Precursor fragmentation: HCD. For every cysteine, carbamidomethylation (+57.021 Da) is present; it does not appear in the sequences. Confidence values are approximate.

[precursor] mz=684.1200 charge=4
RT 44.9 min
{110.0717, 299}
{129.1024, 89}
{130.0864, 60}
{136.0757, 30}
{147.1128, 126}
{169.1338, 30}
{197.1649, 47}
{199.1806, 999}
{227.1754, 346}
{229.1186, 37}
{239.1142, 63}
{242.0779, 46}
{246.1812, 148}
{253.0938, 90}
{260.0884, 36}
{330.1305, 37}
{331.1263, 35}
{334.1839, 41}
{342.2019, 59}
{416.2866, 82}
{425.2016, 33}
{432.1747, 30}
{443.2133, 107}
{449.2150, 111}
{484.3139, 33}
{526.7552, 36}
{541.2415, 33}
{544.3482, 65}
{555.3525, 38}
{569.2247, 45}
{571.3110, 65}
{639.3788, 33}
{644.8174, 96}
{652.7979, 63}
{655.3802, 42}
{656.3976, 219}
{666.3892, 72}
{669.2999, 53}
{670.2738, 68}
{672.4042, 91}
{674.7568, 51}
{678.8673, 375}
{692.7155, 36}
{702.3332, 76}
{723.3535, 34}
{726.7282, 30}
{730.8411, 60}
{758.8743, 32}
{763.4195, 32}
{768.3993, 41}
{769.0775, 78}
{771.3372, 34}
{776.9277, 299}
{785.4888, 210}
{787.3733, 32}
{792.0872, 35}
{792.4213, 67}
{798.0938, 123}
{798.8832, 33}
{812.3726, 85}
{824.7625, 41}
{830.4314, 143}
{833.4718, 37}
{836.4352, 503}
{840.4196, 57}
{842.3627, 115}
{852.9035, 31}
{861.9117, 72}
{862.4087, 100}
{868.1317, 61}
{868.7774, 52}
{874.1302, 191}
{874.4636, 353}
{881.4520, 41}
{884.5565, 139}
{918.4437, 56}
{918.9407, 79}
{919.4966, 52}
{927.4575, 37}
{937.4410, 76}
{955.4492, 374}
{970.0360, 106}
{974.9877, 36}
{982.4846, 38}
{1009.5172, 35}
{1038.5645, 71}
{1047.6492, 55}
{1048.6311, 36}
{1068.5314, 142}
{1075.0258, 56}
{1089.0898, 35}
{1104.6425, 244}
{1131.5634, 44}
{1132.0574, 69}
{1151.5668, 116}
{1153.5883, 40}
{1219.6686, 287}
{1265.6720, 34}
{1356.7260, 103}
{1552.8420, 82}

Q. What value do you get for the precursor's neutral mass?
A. Result 2732.451 Da; calc: (m/z − 1.00728) × 4.

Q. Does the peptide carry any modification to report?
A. The answer is no.

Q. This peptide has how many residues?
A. Peptide length = 26 residues.

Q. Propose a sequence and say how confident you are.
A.
1. ILDSGATHTTAIPVHDGYVLQQGIVK (confidence 0.99)

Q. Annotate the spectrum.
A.
ion	m/z
imm(H)	110.0717
y1-H2O	129.1024
y1-NH3	130.0864
imm(Y)	136.0757
y1	147.1128
a2	199.1806
b2	227.1754
int. LD	229.1186
int. TH	239.1142
int. DSG-H2O	242.0779
y2	246.1812
int. HD	253.0938
int. DSG	260.0884
int. DSGA	331.1263
b3	342.2019
y4	416.2866
int. PVHD	449.2150
y5	544.3482
y6-NH3	655.3802
int. PVHDGY	669.2999
y6	672.4042
y12^2	678.8673
y19^3	692.7155
y22^3	769.0775
y14^2	776.9277
y7	785.4888
y23^3	798.0938
y15^2	833.4718
y24^3	836.4352
y25^3	874.1302
y25^3 13C	874.4636
y8	884.5565
y18^2	970.0360
b19^2	974.9877
y19^2	1038.5645
b11	1068.5314
y20^2	1089.0898
y10	1104.6425
y11	1219.6686
y12	1356.7260
y14	1552.8420